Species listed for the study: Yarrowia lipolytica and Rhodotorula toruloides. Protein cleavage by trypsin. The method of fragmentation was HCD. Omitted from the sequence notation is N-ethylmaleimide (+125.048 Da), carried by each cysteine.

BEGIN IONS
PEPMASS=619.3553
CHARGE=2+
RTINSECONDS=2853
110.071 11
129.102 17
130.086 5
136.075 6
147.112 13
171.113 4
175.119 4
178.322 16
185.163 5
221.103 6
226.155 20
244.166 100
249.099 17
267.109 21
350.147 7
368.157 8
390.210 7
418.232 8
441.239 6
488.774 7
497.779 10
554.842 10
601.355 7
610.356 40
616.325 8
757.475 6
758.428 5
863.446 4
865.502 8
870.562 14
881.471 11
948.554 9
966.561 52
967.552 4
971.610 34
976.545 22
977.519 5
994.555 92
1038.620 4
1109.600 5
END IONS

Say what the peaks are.
y2 at 244.166; b8 at 994.555; a8 at 966.561; precursor-H2O++ at 610.356; y8 at 971.610; b8-H2O at 976.545; b2 at 267.109; y2-H2O at 226.155; y1-H2O at 129.102; b2-H2O at 249.099; y7 at 870.562; y1 at 147.112; immonium H at 110.071; b7 at 881.471; b8++ at 497.779; y9++ at 554.842; b3 at 368.157; b8-H2O++ at 488.774; b3-H2O at 350.147; b7++ at 441.239; y6 at 757.475; y1-NH3 at 130.086; b8-NH3 at 977.519; b7-H2O at 863.446

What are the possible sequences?
EHTIRPFIPK 99%